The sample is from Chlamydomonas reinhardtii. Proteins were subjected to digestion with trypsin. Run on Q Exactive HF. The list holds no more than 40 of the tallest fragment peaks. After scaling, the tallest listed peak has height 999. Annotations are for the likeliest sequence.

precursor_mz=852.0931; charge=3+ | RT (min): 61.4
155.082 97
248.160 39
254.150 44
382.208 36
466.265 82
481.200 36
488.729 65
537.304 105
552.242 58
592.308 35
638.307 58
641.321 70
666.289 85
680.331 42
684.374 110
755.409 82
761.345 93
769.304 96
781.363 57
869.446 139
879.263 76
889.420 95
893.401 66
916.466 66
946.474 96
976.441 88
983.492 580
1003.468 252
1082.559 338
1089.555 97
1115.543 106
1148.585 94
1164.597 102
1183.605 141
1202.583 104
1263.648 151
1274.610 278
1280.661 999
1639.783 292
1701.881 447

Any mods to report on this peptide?
None to report.

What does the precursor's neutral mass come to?
2553.257 Da, which is the difference m/z − 1.00728 multiplied by 3.

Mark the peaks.
248.16: y2 +TK
466.27: y4 +FA
537.30: y5 +A
684.37: y6 +F
755.41: y7 +A
869.45: y8 +N
983.49: y9 +N
1082.56: y10 +V
1183.61: y11 +T
592.31: y11²⁺
1280.66: y12 +P
155.08: b2 +GP
254.15: b3 +V
382.21: b4 +Q
976.44: b9
488.73: b9²⁺
1274.61: b12 +LAN
1263.65: y12-NH3
481.20: internal LDDH

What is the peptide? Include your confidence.
GPVQNLDDHLANPTVNNAFAFATK
Est. probability: 99%